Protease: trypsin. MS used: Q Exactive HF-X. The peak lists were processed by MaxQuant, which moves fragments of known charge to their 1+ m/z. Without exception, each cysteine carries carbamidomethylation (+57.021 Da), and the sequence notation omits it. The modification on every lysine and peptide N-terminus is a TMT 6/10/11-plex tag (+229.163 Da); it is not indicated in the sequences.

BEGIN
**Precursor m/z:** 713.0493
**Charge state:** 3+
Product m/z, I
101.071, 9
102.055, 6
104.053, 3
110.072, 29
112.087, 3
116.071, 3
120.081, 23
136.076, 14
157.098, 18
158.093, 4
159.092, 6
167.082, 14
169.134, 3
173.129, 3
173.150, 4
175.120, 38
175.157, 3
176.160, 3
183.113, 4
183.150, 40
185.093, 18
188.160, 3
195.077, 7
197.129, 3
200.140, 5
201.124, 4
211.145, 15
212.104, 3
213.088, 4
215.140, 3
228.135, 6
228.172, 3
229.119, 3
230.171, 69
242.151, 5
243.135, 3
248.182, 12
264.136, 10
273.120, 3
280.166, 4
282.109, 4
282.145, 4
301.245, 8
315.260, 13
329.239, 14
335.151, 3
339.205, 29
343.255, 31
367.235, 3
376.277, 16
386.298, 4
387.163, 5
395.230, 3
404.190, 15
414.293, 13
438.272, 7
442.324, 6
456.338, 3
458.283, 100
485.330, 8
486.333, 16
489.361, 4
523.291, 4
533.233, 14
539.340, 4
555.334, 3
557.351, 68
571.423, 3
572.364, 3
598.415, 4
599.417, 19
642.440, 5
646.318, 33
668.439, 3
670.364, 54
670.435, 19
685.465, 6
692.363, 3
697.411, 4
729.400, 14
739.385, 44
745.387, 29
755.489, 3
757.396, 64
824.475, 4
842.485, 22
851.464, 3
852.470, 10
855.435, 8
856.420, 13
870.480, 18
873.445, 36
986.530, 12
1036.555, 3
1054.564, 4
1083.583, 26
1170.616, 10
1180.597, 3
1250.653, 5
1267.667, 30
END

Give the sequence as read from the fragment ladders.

Precursor: m/z 713.0493; charge: 3+; neutral mass: 2136.126 Da.

In the y series, reading runs from the C-terminus and begins at water plus a proton (19.018):
y1 175.120: +156.102 = R
y3 404.190: +229.070 = a gap that could be D + N
y4 533.233: +129.043 = E
y5 646.318: +113.085 = L/I
y6 745.387: +99.069 = V
y7 873.445: +128.058 = Q
y8 986.530: +113.085 = L/I
y9 1083.583: +97.053 = P
y10 1170.616: +87.033 = S
y11 1267.667: +97.051 = P
Difference between MH+ and the last y ion: 869.47 = residues left unassigned

Beginning at a proton (1.007), read the b ions from the N-terminus:
b1 343.255: +342.248 = L/I with the terminal +229.16
b2 458.283: +115.028 = D
b3 555.334: +97.051 = P
b4 670.364: +115.030 = D
b5 757.396: +87.032 = S
b6 870.480: +113.084 = L/I
b8 1054.564: +184.084 = a gap that could be P + S

Result: LDPDSLPSPLQVLE{229.070}R, incomplete where a mass is shown. I and L are not distinguished.

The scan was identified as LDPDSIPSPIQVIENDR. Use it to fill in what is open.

229.070: ND, 229.070 by calculation
Total: 2136.127 Da calculated, 2136.126 Da from the precursor.

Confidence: 99%
Fragment assignments: y1 175.120, y3 404.190, y4 533.233, y5 646.318, y6 745.387, y7 873.445, y8 986.530, y9 1083.583, y10 1170.616, y11 1267.667, b1 343.255, b2 458.283, b3 555.334, b4 670.364, b5 757.396, b6 870.480, b8 1054.564, y1-NH3 158.093, y2-NH3 273.120, y3-NH3 387.163, y7-H2O 855.435, y7-NH3 856.420, y11-NH3 1250.653, b5-H2O 739.385, b6-H2O 852.470, b8-H2O 1036.555, a1 315.260, a5 729.400, a6 842.485, internal-PS-CO 157.098, internal-PS-H2O 167.082, internal-SI-CO 173.129, internal-SI-H2O 183.113, internal-IP-CO 183.150, internal-PS 185.093, internal-QV-CO 200.140, internal-SI 201.124, internal-IP 211.145, internal-DP 213.088, internal-IE-CO 215.140, internal-QV 228.135, internal-IQ 242.151, internal-IE 243.135, internal-PSP-H2O 264.136, internal-PSP 282.145, internal-PIQ 339.205, internal-IPSP 395.230, internal-PIQV 438.272, internal-PSPIQ 523.291, immonium Q 101.071, immonium E 102.055, immonium R-NH3 112.087, tag ion 230.171